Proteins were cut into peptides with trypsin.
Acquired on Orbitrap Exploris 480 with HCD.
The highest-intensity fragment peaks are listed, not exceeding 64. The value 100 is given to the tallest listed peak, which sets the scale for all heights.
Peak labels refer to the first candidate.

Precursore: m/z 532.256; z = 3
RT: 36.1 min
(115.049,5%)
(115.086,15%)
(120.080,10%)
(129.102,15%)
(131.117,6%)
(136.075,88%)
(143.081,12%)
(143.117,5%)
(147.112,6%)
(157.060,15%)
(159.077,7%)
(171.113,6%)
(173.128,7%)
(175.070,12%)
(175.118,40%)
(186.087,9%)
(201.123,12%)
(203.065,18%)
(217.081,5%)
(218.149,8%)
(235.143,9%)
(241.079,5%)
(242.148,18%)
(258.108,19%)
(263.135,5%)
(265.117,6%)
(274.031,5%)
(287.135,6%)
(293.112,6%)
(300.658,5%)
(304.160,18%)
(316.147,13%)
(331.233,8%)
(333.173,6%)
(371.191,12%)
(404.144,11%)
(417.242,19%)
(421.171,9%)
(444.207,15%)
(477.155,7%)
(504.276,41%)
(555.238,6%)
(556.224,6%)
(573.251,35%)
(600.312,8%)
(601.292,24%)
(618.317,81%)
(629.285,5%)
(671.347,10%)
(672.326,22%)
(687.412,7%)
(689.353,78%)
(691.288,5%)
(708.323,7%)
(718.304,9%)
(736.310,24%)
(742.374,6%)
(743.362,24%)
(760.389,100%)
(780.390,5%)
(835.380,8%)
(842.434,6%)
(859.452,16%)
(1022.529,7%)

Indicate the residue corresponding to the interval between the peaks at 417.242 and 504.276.
For a gap of 87.034, the match is serine (S), with residue mass 87.032.

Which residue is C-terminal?
R (arginine).

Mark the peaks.
115.086 = internal AA-CO; 136.075 = Imm-Y; 143.081 = internal AA; 143.117 = internal VA-CO; 171.113 = internal VA; 173.128 = internal SL-CO; 175.070 = a2+; 175.118 = y1+; 186.087 = internal AN; 201.123 = internal SL; 203.065 = b2+; 235.143 = internal YV-CO; 242.148 = internal LQ; 258.108 = internal QE; 263.135 = internal YV; 265.117 = internal EY-CO; 287.135 = y2-NH3+; 293.112 = internal EY; 300.658 = y5-H2O++; 304.160 = y2+; 316.147 = b3+; 371.191 = internal LQE; 417.242 = y3+; 421.171 = internal QEY; 444.207 = b4+; 504.276 = y4+; 555.238 = b5-H2O+; 556.224 = b5-NH3+; 573.251 = b5+; 600.312 = y5-H2O+; 601.292 = y5-NH3+; 618.317 = y5+; 671.347 = y6-H2O+; 672.326 = y6-NH3+; 689.353 = y6+; 718.304 = b6-H2O+; 736.310 = b6+; 742.374 = y7-H2O+; 743.362 = y7-NH3+; 760.389 = y7+; 835.380 = b7+; 842.434 = y8-NH3+; 859.452 = y8+; 1022.529 = y9+

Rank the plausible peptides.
{"SDLQEYVAANSLER": 0.90}

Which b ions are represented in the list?
b2, b3, b4, b5, b6 and b7.